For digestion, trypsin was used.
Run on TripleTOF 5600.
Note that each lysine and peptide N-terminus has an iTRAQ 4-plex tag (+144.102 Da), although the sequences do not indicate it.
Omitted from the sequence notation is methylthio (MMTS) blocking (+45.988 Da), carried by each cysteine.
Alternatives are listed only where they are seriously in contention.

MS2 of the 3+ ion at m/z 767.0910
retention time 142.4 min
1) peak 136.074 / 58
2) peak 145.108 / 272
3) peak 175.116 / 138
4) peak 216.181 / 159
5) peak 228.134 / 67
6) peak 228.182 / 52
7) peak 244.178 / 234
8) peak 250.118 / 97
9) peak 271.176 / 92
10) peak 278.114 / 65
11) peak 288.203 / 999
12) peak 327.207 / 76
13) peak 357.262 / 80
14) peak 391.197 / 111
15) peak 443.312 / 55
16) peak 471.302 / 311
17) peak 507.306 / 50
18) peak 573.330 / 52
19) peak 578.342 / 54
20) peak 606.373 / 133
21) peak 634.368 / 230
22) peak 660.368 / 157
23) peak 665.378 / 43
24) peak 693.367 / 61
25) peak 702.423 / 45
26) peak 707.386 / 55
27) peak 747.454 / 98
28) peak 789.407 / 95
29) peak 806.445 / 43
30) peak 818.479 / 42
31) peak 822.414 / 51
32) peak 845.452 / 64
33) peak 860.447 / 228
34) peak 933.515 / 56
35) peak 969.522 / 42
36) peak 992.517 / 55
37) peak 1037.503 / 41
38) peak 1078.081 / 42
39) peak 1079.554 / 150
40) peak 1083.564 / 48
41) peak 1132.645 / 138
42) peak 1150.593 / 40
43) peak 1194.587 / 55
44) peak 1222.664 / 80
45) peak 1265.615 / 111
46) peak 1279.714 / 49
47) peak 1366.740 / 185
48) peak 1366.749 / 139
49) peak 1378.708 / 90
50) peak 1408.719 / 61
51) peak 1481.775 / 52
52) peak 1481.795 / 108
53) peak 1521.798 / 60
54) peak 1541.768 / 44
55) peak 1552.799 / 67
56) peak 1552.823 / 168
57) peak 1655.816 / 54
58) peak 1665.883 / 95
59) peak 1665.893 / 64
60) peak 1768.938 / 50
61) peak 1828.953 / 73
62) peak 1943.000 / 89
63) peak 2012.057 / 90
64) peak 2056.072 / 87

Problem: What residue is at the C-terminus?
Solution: Residue: arginine (R).

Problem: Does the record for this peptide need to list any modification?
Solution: No, nothing to report.

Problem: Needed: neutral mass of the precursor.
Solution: M = (m/z − 1.00728) × 3 = 2298.251 Da.

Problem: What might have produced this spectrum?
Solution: VINYLADSFKAESGIDLR (high)

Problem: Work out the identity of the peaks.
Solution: 136.074 -> Imm-Y, 145.108 -> whole tag, 216.181 -> a1, 228.134 -> int IN, 244.178 -> b1, 250.118 -> int NY-CO, 271.176 -> y2-NH3, 278.114 -> int NY, 288.203 -> y2, 357.262 -> b2, 391.197 -> int INY, 443.312 -> a3, 471.302 -> b3, 507.306 -> int SFK, 573.330 -> y5, 578.342 -> int SFKA, 606.373 -> a4, 634.368 -> b4, 660.368 -> y6, 747.454 -> b5, 789.407 -> y7, 860.447 -> y8, 933.515 -> b7, 1132.645 -> y9, 1150.593 -> b9-NH3, 1279.714 -> y10, 1366.749 -> y11, 1481.775 -> y12, 1552.799 -> y13, 1665.893 -> y14, 1828.953 -> y15, 1943.000 -> y16, 2012.057 -> b16, 2056.072 -> y17

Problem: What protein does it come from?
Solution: Chaperone protein DnaK (dnaK, B5ENA3), residues 236 to 253.

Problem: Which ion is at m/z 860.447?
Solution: The peak at m/z 860.447 is assigned to y8, which represents the last 8 residues (AESGIDLR), charge 1+.

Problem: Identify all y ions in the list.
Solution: y2, y5, y6, y7, y8, y9, y10, y11, y12, y13, y14, y15, y16 and y17.

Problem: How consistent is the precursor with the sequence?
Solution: Calculated m/z 767.0894 implies an error of +2.1 ppm.